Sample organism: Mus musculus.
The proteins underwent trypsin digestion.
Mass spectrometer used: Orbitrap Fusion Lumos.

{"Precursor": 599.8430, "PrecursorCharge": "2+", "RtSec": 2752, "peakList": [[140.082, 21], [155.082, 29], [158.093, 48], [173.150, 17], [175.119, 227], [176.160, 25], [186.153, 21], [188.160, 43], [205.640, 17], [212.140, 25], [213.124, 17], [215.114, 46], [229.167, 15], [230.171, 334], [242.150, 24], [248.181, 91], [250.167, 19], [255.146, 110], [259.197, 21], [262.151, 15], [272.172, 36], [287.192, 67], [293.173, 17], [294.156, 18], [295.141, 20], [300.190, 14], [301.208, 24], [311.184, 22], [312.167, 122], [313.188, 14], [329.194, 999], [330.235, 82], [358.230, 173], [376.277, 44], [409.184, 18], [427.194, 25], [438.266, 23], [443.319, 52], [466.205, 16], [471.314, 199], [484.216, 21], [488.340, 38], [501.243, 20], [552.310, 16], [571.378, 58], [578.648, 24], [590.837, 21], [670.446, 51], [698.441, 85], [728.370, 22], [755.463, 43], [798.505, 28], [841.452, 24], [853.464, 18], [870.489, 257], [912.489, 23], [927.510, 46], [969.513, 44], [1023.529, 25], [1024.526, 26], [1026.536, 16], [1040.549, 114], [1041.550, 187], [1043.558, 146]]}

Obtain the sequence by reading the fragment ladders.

The precursor ion (m/z 599.8430, charge 2+) has a neutral mass of 1197.671 Da.

y ladder from the C-terminus, baseline water + proton = 19.018:
y1 175.119: +156.101 = R
y2 272.172: +97.053 = P
y3 329.194: +57.022 = G
y5 501.243: +172.049 = tentatively D + G, order unknown
y7 728.370: +227.127 = tentatively A + R, or L/I + N, or Q + V, order unknown
y8 841.452: +113.082 = L/I
y9 912.489: +71.037 = A
The whole peptide (MH+) lies 286.19 above the last y ion, matching G with the terminal +229.16

In the b series, reading runs from the N-terminus and begins at a proton (1.007):
b1 287.192: +286.185 = G with the terminal +229.16
b2 358.230: +71.038 = A
b3 471.314: +113.084 = L/I
b5 698.441: +227.127 = tentatively A + R, or L/I + N, or Q + V, order unknown
b6 755.463: +57.022 = G
b7 870.489: +115.026 = D
b8 927.510: +57.021 = G
From the last b ion to the whole peptide (MH+ - H2O): 253.16 = tentatively P + R, order unknown

These steps get as far as (+229.16)-GAL{227.127}GDGPR, leaving the gaps open. L stands for leucine or isoleucine, which have the same mass.

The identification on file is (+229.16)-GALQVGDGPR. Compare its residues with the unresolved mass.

The gap of 227.127 is QV, calculated 227.127.
The peptide's calculated mass is 1197.667 Da.

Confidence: confident, 99%
Assignments: GP internal at 155.082 | y1-NH3 at 158.093 | y1 at 175.119 | cleaved tag at 230.171 | LQ internal at 242.150 | y2-NH3 at 255.146 | a1 at 259.197 | y2 at 272.172 | b1 at 287.192 | y3-H2O at 311.184 | y3-NH3 at 312.167 | ALQ internal at 313.188 | y3 at 329.194 | a2 at 330.235 | b2 at 358.230 | y4-NH3 at 427.194 | a3 at 443.319 | b3 at 471.314 | y5-NH3 at 484.216 | y5 at 501.243 | parent-H2O^2 at 590.837 | a5 at 670.446 | b5 at 698.441 | y7 at 728.370 | b6 at 755.463 | y8 at 841.452 | b7-NH3 at 853.464 | b7 at 870.489 | y9 at 912.489 | b8 at 927.510